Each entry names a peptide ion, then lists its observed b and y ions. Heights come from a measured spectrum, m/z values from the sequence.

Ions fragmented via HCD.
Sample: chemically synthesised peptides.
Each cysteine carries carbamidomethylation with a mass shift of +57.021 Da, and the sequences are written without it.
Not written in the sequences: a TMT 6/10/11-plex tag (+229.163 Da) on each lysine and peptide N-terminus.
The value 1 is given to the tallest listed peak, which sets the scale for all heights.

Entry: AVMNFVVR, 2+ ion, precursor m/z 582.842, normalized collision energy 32
175.119 -> 1.000 "y1"
274.187 -> 0.060 "y2"
301.207 -> 0.310 "b1"
400.276 -> 0.170 "b2"
520.324 -> 0.050 "y4"
531.316 -> 0.090 "b3"
634.367 -> 0.070 "y5"
645.359 -> 0.510 "b4"
765.408 -> 0.170 "y6"
792.428 -> 0.820 "b5"
864.476 -> 0.350 "y7"
891.496 -> 0.610 "b6"
990.564 -> 0.380 "b7"

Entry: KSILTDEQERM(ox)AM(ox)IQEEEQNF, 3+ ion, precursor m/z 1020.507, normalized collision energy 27
166.086 -> 0.183 "y1"
280.129 -> 0.620 "y2"
408.188 -> 0.310 "y3"
450.818 -> 0.169 "b4++"
501.342 -> 0.070 "b5++"
537.230 -> 0.113 "y4"
558.855 -> 0.648 "b6++"
623.376 -> 0.254 "b7++"
666.273 -> 0.127 "y5"
687.406 -> 0.099 "b8++"
751.927 -> 0.282 "b9++"
829.978 -> 0.282 "b10++"
903.495 -> 0.141 "b11++"
923.374 -> 0.141 "y7"
1012.531 -> 0.719 "b13++"
1069.073 -> 0.957 "b14++"
1133.103 -> 0.831 "b15++"
1197.624 -> 0.577 "b16++"
1262.145 -> 0.648 "b17++"
1326.667 -> 1.000 "b18++"
1390.696 -> 0.423 "b19++"

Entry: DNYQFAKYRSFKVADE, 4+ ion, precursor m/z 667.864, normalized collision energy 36
148.060 -> 0.163 "y1"
263.087 -> 0.224 "y2"
334.124 -> 0.061 "y3"
345.197 -> 0.551 "b1"
459.240 -> 1.000 "b2"
548.968 -> 0.326 "b9+++"
577.979 -> 0.061 "b10+++"
590.830 -> 0.122 "y8++"
591.342 -> 0.204 "y11+++"
622.303 -> 0.796 "b3"
640.365 -> 0.184 "y12+++"
672.361 -> 0.224 "y9++"
683.051 -> 0.122 "y13+++"
737.405 -> 0.224 "y14+++"
744.898 -> 0.163 "b8++"
750.362 -> 0.694 "b4"
775.419 -> 0.653 "y15+++"
850.990 -> 0.122 "y10++"
886.509 -> 0.265 "y11++"
897.430 -> 0.102 "b5"
937.519 -> 0.122 "y6"
960.043 -> 0.245 "y12++"
1024.073 -> 0.102 "y13++"
1024.551 -> 0.326 "y7"

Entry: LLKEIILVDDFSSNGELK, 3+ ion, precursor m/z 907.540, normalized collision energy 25
343.254 -> 0.030 "b1"
376.276 -> 0.240 "y1"
456.338 -> 0.030 "b2"
471.823 -> 0.100 "b4++"
489.360 -> 0.170 "y2"
528.365 -> 0.210 "b5++"
584.907 -> 0.520 "b6++"
618.402 -> 0.100 "y3"
641.449 -> 0.710 "b7++"
675.424 -> 0.500 "y4"
690.983 -> 0.970 "b8++"
748.497 -> 0.780 "b9++"
789.467 -> 0.040 "y5"
806.010 -> 0.990 "b10++"
876.499 -> 0.090 "y6"
879.544 -> 1.000 "b11++"
923.061 -> 0.840 "b12++"
963.531 -> 0.070 "y7"
966.577 -> 0.510 "b13++"
1023.598 -> 0.170 "b14++"
1055.723 -> 0.050 "b5"
1110.599 -> 0.030 "y8"
1116.630 -> 0.080 "b16++"
1168.807 -> 0.070 "b6"
1173.172 -> 0.070 "b17++"
1281.891 -> 0.050 "b7"
1340.653 -> 0.040 "y10"
1380.959 -> 0.030 "b8"

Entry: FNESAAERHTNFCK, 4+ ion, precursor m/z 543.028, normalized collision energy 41
268.657 -> 0.050 "y2++"
342.191 -> 0.020 "y3++"
376.276 -> 0.880 "y1"
377.239 -> 0.410 "b1"
424.549 -> 0.010 "b9+++"
458.232 -> 0.020 "b10+++"
491.282 -> 1.000 "b2"
496.246 -> 0.030 "b11+++"
518.266 -> 0.040 "y6++"
536.306 -> 0.820 "y2"
567.791 -> 0.340 "b8++"
596.316 -> 0.080 "y7++"
620.324 -> 0.710 "b3"
636.320 -> 0.120 "b9++"
660.838 -> 0.100 "y8++"
683.375 -> 0.290 "y3"
686.844 -> 0.050 "b10++"
696.356 -> 0.270 "y9++"
707.356 -> 0.280 "b4"
731.875 -> 0.180 "y10++"
743.865 -> 0.180 "b11++"
775.391 -> 0.090 "y11++"
778.393 -> 0.130 "b5"
797.418 -> 0.090 "y4"
817.400 -> 0.020 "b12++"
849.430 -> 0.060 "b6"
898.465 -> 0.060 "y5"
978.473 -> 0.070 "b7"
1035.524 -> 0.050 "y6"
1134.574 -> 0.010 "b8"

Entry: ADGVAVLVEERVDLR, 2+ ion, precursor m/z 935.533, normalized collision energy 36
175.119 -> 0.170 "y1"
288.203 -> 1.000 "y2"
301.207 -> 0.070 "b1"
403.230 -> 0.020 "y3"
416.234 -> 0.290 "b2"
473.256 -> 0.090 "b3"
502.298 -> 0.040 "y4"
572.324 -> 0.140 "b4"
643.361 -> 0.130 "b5"
658.399 -> 0.050 "y5"
684.888 -> 0.030 "b11++"
727.920 -> 0.250 "y13++"
734.422 -> 0.010 "b12++"
742.430 -> 0.140 "b6"
785.433 -> 0.010 "y14++"
787.442 -> 0.050 "y6"
791.936 -> 0.190 "b13++"
848.478 -> 0.060 "b14++"
855.514 -> 0.100 "b7"
916.485 -> 0.010 "y7"
954.582 -> 0.050 "b8"
1015.553 -> 0.020 "y8"
1083.625 -> 0.040 "b9"
1128.637 -> 0.020 "y9"
1212.667 -> 0.020 "b10"
1298.743 -> 0.040 "y11"
1454.833 -> 0.020 "y13"
1582.864 -> 0.090 "b13"

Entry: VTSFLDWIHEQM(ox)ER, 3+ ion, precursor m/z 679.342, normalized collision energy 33
175.119 -> 0.130 "y1"
304.162 -> 0.040 "y2"
329.239 -> 0.070 "b1"
423.182 -> 0.840 "y6++"
430.286 -> 0.050 "b2"
451.197 -> 0.040 "y3"
479.724 -> 0.140 "y7++"
517.318 -> 0.110 "b3"
572.764 -> 0.190 "y8++"
579.255 -> 0.150 "y4"
630.277 -> 0.040 "y9++"
664.387 -> 0.340 "b4"
664.864 -> 0.170 "b9++"
708.298 -> 0.340 "y5"
729.385 -> 0.090 "b10++"
777.471 -> 0.130 "b5"
793.414 -> 0.050 "b11++"
845.357 -> 0.530 "y6"
854.393 -> 0.020 "y13++"
866.932 -> 0.020 "b12++"
892.498 -> 1.000 "b6"
931.453 -> 0.020 "b13++"
958.441 -> 0.080 "y7"
1078.577 -> 0.250 "b7"
1144.520 -> 0.020 "y8"
1191.661 -> 0.150 "b8"
1259.547 -> 0.020 "y9"

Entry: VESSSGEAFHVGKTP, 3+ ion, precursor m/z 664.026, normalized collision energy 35
116.071 -> 0.050 "y1"
329.239 -> 0.040 "b1"
434.266 -> 0.320 "y6++"
507.800 -> 0.030 "y7++"
545.313 -> 0.100 "b3"
574.376 -> 0.100 "y3"
630.807 -> 0.440 "b10++"
631.398 -> 1.000 "y4"
680.341 -> 0.160 "b11++"
708.852 -> 0.080 "b12++"
719.377 -> 0.120 "b5"
730.466 -> 0.630 "y5"
776.399 -> 0.170 "b6"
867.525 -> 0.190 "y6"
905.441 -> 0.380 "b7"
976.478 -> 0.680 "b8"
1123.547 -> 0.610 "b9"

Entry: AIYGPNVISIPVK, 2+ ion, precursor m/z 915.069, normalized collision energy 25
301.207 -> 0.130 "b1"
376.276 -> 0.180 "y1"
414.291 -> 0.270 "b2"
572.397 -> 1.000 "y3"
577.355 -> 0.270 "b3"
634.376 -> 0.170 "b4"
685.481 -> 0.070 "y4"
708.427 -> 0.020 "y11++"
764.969 -> 0.020 "y12++"
772.513 -> 0.160 "y5"
845.472 -> 0.040 "b6"
885.597 -> 0.140 "y6"
944.540 -> 0.130 "b7"
984.665 -> 0.020 "y7"
1057.624 -> 0.140 "b8"
1144.656 -> 0.100 "b9"
1195.761 -> 0.100 "y9"
1252.783 -> 0.150 "y10"
1257.740 -> 0.310 "b10"
1415.846 -> 0.120 "y11"
1453.862 -> 0.050 "b12"
1528.930 -> 0.030 "y12"

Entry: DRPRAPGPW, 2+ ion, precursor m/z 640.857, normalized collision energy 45
205.097 -> 0.250 "y1"
302.150 -> 0.460 "y2"
345.197 -> 1.000 "b1"
359.171 -> 0.120 "y3"
377.730 -> 0.080 "b4++"
456.224 -> 0.130 "y4"
468.762 -> 0.100 "y8++"
490.285 -> 0.010 "b7++"
501.298 -> 0.050 "b2"
527.261 -> 0.030 "y5"
538.812 -> 0.030 "b8++"
598.351 -> 0.040 "b3"
683.362 -> 0.010 "y6"
780.415 -> 0.120 "y7"
936.516 -> 0.030 "y8"

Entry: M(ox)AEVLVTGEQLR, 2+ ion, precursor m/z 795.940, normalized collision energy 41
175.119 -> 1.000 "y1"
288.203 -> 0.146 "y2"
377.206 -> 0.124 "b1"
416.262 -> 0.449 "y3"
448.243 -> 0.034 "b2"
545.304 -> 0.067 "y4"
577.285 -> 0.135 "b3"
602.326 -> 0.326 "y5"
676.354 -> 0.202 "b4"
703.373 -> 0.270 "y6"
789.438 -> 0.180 "b5"
802.442 -> 0.247 "y7"
888.506 -> 0.034 "b6"
915.526 -> 0.292 "y8"
1014.594 -> 0.337 "y9"
1143.637 -> 0.225 "y10"
1214.674 -> 0.494 "y11"

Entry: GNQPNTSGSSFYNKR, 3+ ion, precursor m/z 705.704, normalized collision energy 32
175.119 -> 0.241 "y1"
266.692 -> 0.034 "y2++"
287.192 -> 0.103 "b1"
401.235 -> 0.207 "b2"
405.245 -> 0.069 "y4++"
478.779 -> 0.069 "y5++"
522.295 -> 0.069 "y6++"
529.293 -> 0.862 "b3"
565.811 -> 0.069 "y7++"
594.322 -> 0.103 "y8++"
637.838 -> 0.138 "y9++"
646.420 -> 0.034 "y3"
688.362 -> 0.172 "y10++"
740.389 -> 0.172 "b5"
745.383 -> 0.069 "y11++"
793.910 -> 1.000 "y12++"
809.483 -> 0.069 "y4"
841.437 -> 0.103 "b6"
857.939 -> 0.138 "y13++"
914.961 -> 0.103 "y14++"
928.469 -> 0.069 "b7"
956.552 -> 0.069 "y5"
970.997 -> 0.517 "b14++"
985.490 -> 0.069 "b8"
1043.583 -> 0.069 "y6"
1072.522 -> 0.034 "b9"
1130.616 -> 0.034 "y7"
1159.554 -> 0.069 "b10"
1187.637 -> 0.138 "y8"
1274.669 -> 0.069 "y9"
1306.623 -> 0.034 "b11"
1375.717 -> 0.069 "y10"
1586.812 -> 0.069 "y12"

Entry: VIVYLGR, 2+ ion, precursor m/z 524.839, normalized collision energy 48
175.119 -> 0.910 "y1"
232.140 -> 0.180 "y2"
329.239 -> 0.740 "b1"
345.224 -> 0.130 "y3"
442.323 -> 1.000 "b2"
508.288 -> 0.130 "y4"
541.391 -> 0.870 "b3"
607.356 -> 0.140 "y5"
704.454 -> 0.200 "b4"
720.440 -> 0.170 "y6"
817.539 -> 0.010 "b5"